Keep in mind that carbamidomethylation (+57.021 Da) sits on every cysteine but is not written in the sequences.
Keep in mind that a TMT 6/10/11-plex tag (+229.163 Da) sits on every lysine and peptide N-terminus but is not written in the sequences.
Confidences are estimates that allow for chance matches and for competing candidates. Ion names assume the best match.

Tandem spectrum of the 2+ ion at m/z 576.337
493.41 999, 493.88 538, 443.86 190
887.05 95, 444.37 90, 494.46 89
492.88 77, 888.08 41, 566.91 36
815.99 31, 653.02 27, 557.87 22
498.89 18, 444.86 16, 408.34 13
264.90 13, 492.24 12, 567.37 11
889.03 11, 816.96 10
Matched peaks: {"y2+": 264.90, "b4+": 653.02, "b5+": 815.99, "b6+": 887.05, "p-H2O++": 566.91, "b5+ isotope": 816.96, "b6+ isotope": 888.08}
First choice: NPVIYAVF
Chance of being right: 65%
Precursor neutral mass: 1150.659 Da

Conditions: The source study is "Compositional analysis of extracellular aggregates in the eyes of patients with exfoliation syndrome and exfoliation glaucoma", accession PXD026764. Source organism: Homo sapiens. Experimental condition: material: lens capsule; fraction: 29% acetonitrile elution step. Protein digestion was performed with trypsin. For these measurements the instrument was Orbitrap Fusion and fragmentation was done by CID. Fragment masses are of low resolution, good to about 0.5 m/z.